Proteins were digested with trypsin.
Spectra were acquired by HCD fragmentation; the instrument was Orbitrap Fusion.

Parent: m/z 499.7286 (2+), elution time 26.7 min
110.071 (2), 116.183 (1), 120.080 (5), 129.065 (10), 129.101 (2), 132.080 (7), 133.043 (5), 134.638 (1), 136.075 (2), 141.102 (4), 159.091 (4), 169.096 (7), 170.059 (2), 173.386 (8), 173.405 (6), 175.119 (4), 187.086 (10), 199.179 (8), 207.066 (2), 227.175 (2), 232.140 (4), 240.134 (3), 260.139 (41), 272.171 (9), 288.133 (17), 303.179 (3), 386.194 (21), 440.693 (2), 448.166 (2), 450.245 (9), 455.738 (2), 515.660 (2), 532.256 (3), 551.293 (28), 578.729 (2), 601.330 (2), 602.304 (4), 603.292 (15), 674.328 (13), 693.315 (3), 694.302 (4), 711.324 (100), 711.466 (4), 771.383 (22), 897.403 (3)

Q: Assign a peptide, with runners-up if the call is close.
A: TWC[+57.0215]TFAGR, confident

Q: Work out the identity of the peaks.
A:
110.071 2 ?
116.183 1 ?
120.080 5 Imm-F
129.065 10 internal AG
129.101 2 ?
132.080 7 ?
133.043 5 Imm-C(cam)
134.638 1 ?
136.075 2 ?
141.102 4 ?
159.091 4 Imm-W
169.096 7 ?
170.059 2 ?
173.386 8 ?
173.405 6 ?
175.119 4 y1
187.086 10 ?
199.179 8 ?
207.066 2 ?
227.175 2 ?
232.140 4 y2
240.134 3 ?
260.139 41 a2
272.171 9 ?
288.133 17 b2
303.179 3 y3
386.194 21 ?
440.693 2 y7-17^2
448.166 2 b3
450.245 9 y4
455.738 2 ?
515.660 2 ?
532.256 3 ?
551.293 28 y5
578.729 2 ?
601.330 2 ?
602.304 4 ?
603.292 15 ?
674.328 13 ?
693.315 3 y6-18
694.302 4 y6-17
711.324 100 y6
711.466 4 ?
771.383 22 ?
897.403 3 y7
Likely interfering peptide: LIPAAMEPR, 2+, precursor 499.28. Ions: b2 227.175, y2 272.171, y4 532.256, y5 603.292, y6 674.328, y7 771.383